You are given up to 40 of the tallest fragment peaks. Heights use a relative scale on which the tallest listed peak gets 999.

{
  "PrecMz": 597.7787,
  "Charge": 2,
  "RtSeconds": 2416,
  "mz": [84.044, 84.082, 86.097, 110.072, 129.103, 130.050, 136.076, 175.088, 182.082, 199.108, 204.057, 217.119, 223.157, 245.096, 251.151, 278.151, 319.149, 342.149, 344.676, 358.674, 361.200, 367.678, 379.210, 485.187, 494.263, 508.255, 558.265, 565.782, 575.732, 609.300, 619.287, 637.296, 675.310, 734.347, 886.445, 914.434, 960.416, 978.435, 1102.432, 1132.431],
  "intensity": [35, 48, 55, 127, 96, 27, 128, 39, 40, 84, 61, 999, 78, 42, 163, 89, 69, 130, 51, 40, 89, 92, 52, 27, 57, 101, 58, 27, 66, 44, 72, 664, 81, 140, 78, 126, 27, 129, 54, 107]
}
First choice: HLQEEPPM(+15.99)PT
Conf.: 0.99
Also possible: none close
PTMs: oxidation on M8
Error: +3.5 ppm
Backbone bonds with an ion: 6 of 9
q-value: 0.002
Protein match: Inositol-3-phosphate synthase 1 (ISYNA1, Q9NPH2)
Position in protein: 548-557
Organism: Homo sapiens
Neutral mass: 1193.543 Da
Residues whose order the peaks leave open: H1-L2, P7-M8, P9-T10
Peak identities: {"imm. E-H2O": 84.044, "imm. L/I": 86.097, "imm. H": 110.072, "y2-H2O": 199.108, "y2": 217.119, "a2": 223.157, "int(PM(+15.99))": 245.096, "b2": 251.151, "b5++": 319.149, "int(PPM(+15.99))": 342.149, "b6-H2O++": 358.674, "b3-H2O": 361.200, "b6++": 367.678, "b3": 379.210, "y5-CH4SO": 494.263, "b4": 508.255, "y5": 558.265, "parent-CH4SO++": 565.782, "a5": 609.300, "b5-H2O": 619.287, "b5": 637.296, "b6": 734.347, "b8-CH4SO": 914.434, "b8-H2O": 960.416, "b8": 978.435}

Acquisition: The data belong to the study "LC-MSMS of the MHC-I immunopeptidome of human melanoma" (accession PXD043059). The sample analysed here came from Homo sapiens. Sample conditions: extract: MHC class I immunoprecipitated peptides. Digestion: none; peptides measured without protease treatment. Instrument for these spectra: orbitrap.